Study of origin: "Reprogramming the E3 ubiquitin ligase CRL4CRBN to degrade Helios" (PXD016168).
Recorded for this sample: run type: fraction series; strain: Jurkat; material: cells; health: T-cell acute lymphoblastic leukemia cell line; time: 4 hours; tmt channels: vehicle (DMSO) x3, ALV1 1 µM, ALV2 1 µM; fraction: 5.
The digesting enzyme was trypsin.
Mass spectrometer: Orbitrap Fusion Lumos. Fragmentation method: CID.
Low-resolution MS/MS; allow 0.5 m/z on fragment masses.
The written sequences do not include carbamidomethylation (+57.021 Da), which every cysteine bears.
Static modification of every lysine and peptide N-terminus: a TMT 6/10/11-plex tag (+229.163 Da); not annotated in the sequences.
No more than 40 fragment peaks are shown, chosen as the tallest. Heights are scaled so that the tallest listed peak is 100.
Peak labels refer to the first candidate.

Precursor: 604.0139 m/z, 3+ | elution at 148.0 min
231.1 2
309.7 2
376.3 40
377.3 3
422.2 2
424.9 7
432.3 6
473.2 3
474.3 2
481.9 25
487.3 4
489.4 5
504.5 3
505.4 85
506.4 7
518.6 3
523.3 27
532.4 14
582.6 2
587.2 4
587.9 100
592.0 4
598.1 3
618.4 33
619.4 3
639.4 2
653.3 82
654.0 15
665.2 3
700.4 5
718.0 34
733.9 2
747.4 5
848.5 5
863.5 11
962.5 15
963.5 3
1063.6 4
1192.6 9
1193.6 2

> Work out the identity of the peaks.
309.7 is y3²⁺, 376.3 is y1, 377.3 is y1+i, 424.9 is y5²⁺, 432.3 is b5²⁺, 481.9 is b6²⁺, 487.3 is y2-H2O, 505.4 is y2, 506.4 is y2+i, 523.3 is b7-H2O²⁺, 532.4 is b7²⁺, 587.2 is b3, 587.9 is b8-H2O²⁺, 598.1 is p-H2O³⁺, 618.4 is y3, 619.4 is y3+i, 653.3 is b9²⁺, 700.4 is b4, 718.0 is b10²⁺, 747.4 is y4, 848.5 is y5, 863.5 is b5, 962.5 is b6, 963.5 is b6+i, 1063.6 is b7, 1192.6 is b8, 1193.6 is b8+i

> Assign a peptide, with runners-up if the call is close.
EVELYVTEIEK, 99%

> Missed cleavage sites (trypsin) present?
No, none.

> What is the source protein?
Proteasome subunit alpha-type 8 (PSMA8, Q8TAA3), residues 232 to 242.